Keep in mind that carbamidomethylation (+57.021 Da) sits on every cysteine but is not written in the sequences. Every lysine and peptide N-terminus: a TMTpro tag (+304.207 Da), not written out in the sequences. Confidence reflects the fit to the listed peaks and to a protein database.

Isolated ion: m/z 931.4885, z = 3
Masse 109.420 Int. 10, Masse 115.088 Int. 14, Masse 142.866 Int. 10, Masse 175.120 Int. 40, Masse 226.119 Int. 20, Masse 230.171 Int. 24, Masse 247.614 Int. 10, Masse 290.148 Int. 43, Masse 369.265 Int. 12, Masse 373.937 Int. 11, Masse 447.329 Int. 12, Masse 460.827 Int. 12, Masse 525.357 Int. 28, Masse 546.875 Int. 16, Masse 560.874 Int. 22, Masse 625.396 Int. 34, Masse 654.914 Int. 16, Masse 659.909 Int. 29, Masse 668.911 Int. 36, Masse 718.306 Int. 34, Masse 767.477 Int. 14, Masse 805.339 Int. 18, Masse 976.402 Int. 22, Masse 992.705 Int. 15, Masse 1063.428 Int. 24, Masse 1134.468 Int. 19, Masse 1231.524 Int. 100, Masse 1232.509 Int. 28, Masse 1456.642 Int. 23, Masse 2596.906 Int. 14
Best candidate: KLAAGAESPQPASGNSPSEDDR, very high, 99%
Elemental formula: C104[13C]14H192N30[15N]4O43
Monoisotopic mass: 2791.4234 Da
Error: +7.3 ppm
Bonds covered: 13 of 21
Source protein: Protein kinase C epsilon type (Prkce, P16054)
Location: 322-343
Neutral mass: 2791.444 Da
Order taken from the database: L2-G5, P9-Q10, G14-N15, P17-D20
Labelled peaks:
175.12,y1
226.12,internal PQ
290.15,y2
369.27,b1 2+
525.36,b5 2+
560.87,b6 2+
625.40,b7 2+
659.91,b8-H2O 2+
668.91,b8 2+
718.31,y6
805.34,y7
976.40,y9
1063.43,y10
1134.47,y11
1231.52,y12
1456.64,y14

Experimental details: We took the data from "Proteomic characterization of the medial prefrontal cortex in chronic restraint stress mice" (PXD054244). The biological source of the sample is Mus musculus. The sample: material: medial prefrontal cortex. Digest: trypsin. The instrument used was Orbitrap Fusion Lumos.